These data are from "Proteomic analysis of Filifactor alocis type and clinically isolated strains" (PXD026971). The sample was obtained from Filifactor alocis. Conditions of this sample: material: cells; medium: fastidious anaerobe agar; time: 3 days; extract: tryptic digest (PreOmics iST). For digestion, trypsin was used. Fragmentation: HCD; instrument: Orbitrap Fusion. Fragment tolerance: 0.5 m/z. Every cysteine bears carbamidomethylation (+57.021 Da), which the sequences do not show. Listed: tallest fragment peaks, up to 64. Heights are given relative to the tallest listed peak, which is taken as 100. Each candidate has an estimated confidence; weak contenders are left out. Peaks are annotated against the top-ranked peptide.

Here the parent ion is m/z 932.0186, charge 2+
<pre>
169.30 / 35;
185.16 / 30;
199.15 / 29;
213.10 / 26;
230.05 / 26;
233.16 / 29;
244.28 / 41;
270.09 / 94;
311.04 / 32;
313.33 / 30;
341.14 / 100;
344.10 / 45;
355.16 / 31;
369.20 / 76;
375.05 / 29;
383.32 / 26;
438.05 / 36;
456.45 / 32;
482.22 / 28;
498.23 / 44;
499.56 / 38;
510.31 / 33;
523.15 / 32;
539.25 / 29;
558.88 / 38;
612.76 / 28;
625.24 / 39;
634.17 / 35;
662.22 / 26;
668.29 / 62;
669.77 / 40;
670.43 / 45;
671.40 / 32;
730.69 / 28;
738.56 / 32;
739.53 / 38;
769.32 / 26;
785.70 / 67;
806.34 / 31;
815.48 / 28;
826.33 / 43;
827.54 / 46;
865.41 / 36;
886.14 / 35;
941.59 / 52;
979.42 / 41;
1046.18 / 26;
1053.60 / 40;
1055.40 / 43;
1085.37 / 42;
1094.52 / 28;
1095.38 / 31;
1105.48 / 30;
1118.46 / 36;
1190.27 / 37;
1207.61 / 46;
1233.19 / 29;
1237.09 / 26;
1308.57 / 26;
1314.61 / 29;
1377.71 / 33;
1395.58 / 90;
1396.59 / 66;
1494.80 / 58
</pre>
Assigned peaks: 375.05: y3; 865.41: y7; 979.42: y8; 1094.52: y9; 1207.61: y10; 1308.57: y11; 1395.58: y12; 1494.80: y13; 270.09: b3; 369.20: b4; 769.32: b8; 1396.59: y12 13C
Leading candidate: VGLVVSTLDNPFFVDLK
Assignment confidence: almost certain, 99%
Modified residues: none
Formula: C88H139N19O25
Calculated monoisotopic mass: 1862.0190 Da
Matched intensity: 25%
Cleavages seen: 9 of 16
Protein's organism: Filifactor alocis
Neutral mass: 1862.023 Da